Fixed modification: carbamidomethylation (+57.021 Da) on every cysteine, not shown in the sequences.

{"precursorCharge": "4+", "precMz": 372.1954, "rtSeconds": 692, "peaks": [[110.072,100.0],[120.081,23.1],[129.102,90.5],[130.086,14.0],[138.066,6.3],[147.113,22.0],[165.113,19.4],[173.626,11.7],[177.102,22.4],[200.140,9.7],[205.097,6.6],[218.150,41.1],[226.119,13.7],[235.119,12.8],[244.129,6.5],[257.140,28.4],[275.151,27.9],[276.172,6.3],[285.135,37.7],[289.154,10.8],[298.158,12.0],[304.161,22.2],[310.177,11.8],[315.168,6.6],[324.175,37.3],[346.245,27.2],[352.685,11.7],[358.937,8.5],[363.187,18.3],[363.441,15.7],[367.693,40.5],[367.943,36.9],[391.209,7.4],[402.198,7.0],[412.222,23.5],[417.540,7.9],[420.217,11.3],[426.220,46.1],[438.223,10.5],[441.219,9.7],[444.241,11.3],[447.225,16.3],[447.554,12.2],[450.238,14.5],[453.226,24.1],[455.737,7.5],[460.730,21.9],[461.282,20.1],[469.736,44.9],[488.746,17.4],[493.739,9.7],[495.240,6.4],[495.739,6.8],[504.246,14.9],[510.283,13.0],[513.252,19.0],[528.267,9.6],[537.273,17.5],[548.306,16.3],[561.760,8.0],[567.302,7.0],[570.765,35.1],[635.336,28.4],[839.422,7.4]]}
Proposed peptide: HFKPHGFSSDKAK
Chance of being right: 99%
Formula: C68H100N20O18
Calculated monoisotopic mass: 1484.7524 Da
Matched intensity: 76%
Measured neutral mass: 1484.752 Da
Stretches of unproven order: none
Marked peaks:
m/z 147.113: y1
m/z 218.150: y2
m/z 346.245: y3
m/z 173.626: y3^2
m/z 548.306: y5
m/z 635.336: y6
m/z 839.422: y8
m/z 420.217: y8^2
m/z 488.746: y9^2
m/z 537.273: y10^2
m/z 450.238: y12^3
m/z 285.135: b2
m/z 510.283: b4
m/z 324.175: b5^2
m/z 352.685: b6^2
m/z 426.220: b7^2
m/z 469.736: b8^2
m/z 513.252: b9^2
m/z 570.765: b10^2
m/z 447.225: b12^3
m/z 129.102: y1-H2O
m/z 130.086: y1-NH3
m/z 200.140: y2-H2O
m/z 165.113: y3-NH3^2
m/z 444.241: y4-NH3
m/z 528.267: y10-H2O^2
m/z 315.168: b5-H2O^2
m/z 460.730: b8-H2O^2
m/z 504.246: b9-H2O^2
m/z 561.760: b10-H2O^2
m/z 257.140: a2
m/z 367.693: precursor-H2O^4
m/z 367.943: precursor-NH3^4
m/z 177.102: internal GF-CO
m/z 205.097: internal GF
m/z 235.119: internal PH
m/z 244.129: internal DK
m/z 276.172: internal FK
m/z 402.198: internal SDKA
m/z 110.072: immonium H
m/z 120.081: immonium F

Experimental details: Recorded for this sample: run type: standard. The method of fragmentation was HCD. Origin: chemical peptide synthesis.